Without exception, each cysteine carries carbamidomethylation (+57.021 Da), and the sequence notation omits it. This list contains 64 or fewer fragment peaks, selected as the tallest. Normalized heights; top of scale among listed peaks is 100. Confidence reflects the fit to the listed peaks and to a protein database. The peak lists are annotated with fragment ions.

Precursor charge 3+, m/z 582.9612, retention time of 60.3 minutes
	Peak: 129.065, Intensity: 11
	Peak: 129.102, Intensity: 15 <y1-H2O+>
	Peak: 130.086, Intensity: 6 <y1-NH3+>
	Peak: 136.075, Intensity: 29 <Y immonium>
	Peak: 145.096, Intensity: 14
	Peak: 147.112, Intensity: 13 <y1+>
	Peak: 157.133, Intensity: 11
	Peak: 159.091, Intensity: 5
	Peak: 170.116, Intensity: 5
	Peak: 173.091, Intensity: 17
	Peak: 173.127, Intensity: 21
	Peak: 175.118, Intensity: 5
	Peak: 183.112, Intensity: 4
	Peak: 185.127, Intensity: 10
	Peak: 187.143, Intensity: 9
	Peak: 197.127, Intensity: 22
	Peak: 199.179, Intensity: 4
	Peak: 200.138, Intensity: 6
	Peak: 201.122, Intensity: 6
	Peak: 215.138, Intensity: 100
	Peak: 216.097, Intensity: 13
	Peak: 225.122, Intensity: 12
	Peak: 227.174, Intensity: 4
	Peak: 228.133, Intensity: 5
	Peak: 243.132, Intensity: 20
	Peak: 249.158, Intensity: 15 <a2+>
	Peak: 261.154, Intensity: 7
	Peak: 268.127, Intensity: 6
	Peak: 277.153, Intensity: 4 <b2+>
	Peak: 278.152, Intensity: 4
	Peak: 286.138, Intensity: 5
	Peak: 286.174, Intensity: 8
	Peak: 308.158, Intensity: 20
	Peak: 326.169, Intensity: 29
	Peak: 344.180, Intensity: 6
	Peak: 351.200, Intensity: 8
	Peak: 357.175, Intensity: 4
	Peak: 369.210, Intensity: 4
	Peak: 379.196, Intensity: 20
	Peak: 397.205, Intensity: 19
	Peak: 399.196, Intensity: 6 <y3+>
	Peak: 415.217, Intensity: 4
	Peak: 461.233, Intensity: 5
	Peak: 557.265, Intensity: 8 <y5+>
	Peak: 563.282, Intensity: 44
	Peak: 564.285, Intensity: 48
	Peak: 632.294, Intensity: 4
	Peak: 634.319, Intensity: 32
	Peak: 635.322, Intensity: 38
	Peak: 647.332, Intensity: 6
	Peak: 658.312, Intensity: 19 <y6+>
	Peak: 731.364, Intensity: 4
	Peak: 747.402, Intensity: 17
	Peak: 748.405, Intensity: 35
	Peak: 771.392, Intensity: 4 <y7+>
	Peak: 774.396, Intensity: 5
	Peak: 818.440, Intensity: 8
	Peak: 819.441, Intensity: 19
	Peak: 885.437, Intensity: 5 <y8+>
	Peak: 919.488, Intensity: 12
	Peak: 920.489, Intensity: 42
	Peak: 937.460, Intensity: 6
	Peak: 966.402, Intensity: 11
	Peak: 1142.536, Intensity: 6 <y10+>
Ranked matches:
* IYTNIEQNITSAHDK (confidence 0.90)
Modifications: none; Formula: C75H119N21O27; Mass error: +1.9 ppm; Explained intensity: 14%; Cleavages seen: 8 of 14; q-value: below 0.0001; Protein's organism: Sparus aurata; Observed mass: 1745.862 Da

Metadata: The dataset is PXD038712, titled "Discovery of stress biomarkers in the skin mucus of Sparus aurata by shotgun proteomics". Sampled organism(s): Sparus aurata. Gilthead seabream were exposed to mild and more intense levels of different stressors (overcrowding, repeated net-handling, hypoxia) in triplicate tanks, with four fish per tank sampled. Skin mucus proteomes were profiled by shotgun proteomics to find minimally invasive stress biomarkers and stress-related pathway changes. Cleavage enzyme: trypsin. MS used: Q Exactive.